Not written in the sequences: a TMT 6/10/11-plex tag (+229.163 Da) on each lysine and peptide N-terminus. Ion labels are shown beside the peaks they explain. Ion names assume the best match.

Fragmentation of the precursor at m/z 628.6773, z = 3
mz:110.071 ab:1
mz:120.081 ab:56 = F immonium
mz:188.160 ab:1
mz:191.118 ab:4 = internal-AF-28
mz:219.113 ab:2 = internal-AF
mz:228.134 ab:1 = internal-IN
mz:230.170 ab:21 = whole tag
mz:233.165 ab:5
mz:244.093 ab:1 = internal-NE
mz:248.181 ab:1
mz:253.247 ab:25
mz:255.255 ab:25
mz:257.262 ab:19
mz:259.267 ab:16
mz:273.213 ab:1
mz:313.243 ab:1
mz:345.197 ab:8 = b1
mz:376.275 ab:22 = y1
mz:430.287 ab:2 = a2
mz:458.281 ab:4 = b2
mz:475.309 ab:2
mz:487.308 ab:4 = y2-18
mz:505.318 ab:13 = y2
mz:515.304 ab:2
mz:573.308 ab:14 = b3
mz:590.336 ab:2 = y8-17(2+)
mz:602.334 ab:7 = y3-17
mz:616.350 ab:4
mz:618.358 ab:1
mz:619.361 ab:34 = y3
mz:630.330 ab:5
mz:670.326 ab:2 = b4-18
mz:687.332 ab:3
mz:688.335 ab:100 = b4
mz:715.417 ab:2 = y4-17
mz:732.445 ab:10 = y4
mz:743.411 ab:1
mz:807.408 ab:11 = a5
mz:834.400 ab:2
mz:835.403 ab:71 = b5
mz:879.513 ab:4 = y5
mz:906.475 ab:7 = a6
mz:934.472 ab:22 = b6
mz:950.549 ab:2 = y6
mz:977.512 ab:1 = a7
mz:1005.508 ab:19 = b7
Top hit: DLDDFVAFINEK
Probability correct: 0.99
Calculated monoisotopic mass: 1883.0082 Da | Mass error: +1.0 ppm | Matched intensity: 79% | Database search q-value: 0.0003 | Order not fixed by the main ion series: none

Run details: Material from Lathyrus oleraceus subsp. oleraceus was analysed. Recorded for this sample: material: seed protein isolate. The digesting enzyme was trypsin. MS used: Q Exactive.